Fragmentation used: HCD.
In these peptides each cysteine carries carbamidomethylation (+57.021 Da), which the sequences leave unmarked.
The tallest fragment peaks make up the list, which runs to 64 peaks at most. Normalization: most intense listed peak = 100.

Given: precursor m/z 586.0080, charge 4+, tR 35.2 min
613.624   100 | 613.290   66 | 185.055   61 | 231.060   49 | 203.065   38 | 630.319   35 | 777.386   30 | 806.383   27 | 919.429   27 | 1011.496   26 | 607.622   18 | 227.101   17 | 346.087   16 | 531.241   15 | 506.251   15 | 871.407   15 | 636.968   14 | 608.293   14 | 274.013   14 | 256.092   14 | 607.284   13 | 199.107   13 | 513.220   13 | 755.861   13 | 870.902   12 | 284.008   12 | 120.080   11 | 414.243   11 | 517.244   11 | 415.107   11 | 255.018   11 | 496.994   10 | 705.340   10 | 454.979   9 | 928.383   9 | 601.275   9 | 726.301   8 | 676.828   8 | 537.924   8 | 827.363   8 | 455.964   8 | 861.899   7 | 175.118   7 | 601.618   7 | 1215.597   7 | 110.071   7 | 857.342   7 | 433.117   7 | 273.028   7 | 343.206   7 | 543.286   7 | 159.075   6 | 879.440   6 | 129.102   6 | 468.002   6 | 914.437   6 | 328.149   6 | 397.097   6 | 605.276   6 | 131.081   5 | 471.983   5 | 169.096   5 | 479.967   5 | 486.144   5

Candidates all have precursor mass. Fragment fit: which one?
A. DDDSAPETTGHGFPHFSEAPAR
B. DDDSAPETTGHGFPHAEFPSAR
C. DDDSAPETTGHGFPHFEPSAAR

Candidate A: DDDSAPETTGHGFPHFSEAPAR.

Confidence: high, 99%
Annotated peaks:
Imm-H 110.071
Imm-F 120.080
int. SA-CO 131.081
int. SA 159.075
int. AP 169.096
y1 175.118
int. PE-CO 199.107
a2 203.065
int. PE 227.101
b2 231.060
int. PET 328.149
y3 343.206
b3 346.087
y4 414.243
b4-H2O 415.107
b4 433.117
b5-H2O 486.144
y9(2+) 506.251
y15(3+) 537.924
y5 543.286
y11(2+) 608.293
y17(3+) 613.290
y17(3+) M+1 613.624
y6 630.319
y18(3+) 636.968
y12(2+) 676.828
y13(2+) 705.340
y14(2+) 755.861
y7 777.386
y15(2+) 806.383
y16-H2O(2+) 861.899
y16(2+) 870.902
y16(2+) M+1 871.407
y8 914.437
y17(2+) 919.429
y9 1011.496
y11 1215.597